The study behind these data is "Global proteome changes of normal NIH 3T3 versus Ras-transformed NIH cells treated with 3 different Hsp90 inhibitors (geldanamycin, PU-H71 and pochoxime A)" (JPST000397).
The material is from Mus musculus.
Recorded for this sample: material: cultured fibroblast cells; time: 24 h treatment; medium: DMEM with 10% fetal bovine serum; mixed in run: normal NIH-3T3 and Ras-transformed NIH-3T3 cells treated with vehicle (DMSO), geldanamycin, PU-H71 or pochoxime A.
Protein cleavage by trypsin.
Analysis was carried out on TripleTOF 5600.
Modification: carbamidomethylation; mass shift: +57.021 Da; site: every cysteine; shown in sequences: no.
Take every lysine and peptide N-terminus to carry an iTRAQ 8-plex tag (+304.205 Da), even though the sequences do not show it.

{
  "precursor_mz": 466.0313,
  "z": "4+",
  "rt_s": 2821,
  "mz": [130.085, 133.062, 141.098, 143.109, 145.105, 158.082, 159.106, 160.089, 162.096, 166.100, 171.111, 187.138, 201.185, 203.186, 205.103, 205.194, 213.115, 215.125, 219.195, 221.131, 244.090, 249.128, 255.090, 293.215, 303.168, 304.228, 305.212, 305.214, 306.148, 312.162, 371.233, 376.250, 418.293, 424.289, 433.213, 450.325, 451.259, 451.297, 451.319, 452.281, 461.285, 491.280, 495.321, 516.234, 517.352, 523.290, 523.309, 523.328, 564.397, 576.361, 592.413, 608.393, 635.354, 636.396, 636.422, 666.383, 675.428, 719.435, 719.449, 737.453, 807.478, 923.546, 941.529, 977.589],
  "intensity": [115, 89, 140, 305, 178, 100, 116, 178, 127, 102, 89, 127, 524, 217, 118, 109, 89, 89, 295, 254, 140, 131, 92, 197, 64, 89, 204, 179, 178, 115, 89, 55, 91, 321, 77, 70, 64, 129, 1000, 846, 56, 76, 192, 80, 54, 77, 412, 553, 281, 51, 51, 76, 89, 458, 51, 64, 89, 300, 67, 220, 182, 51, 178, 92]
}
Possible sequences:
- FALTFGLDQLK (85%)
- FALTFGLDQIK (10%)
These differ only by I and L, which have the same mass.
Mods: only the fixed ones
Molecular formula: C74[13C]14H141N19[15N]2O22
Calculated monoisotopic mass: 1860.0970 Da
Share of listed intensity explained: 45%
Backbone bonds with an ion: 9 of 10
Precursor neutral mass: 1860.096 Da
Residues whose order the peaks leave open: D8-Q9
Annotation under the best match: 171.111 [int GL], 244.090 [int DQ], 305.212 [tag ion], 424.289 [a1], 451.319 [y1], 452.281 [b1], 495.321 [a2], 523.309 [b2], 564.397 [y2], 608.393 [a3], 636.396 [b3], 675.428 [y3-NH3], 719.435 [b4-H2O], 737.453 [b4], 807.478 [y4], 923.546 [b6-H2O], 941.529 [b6], 977.589 [y6]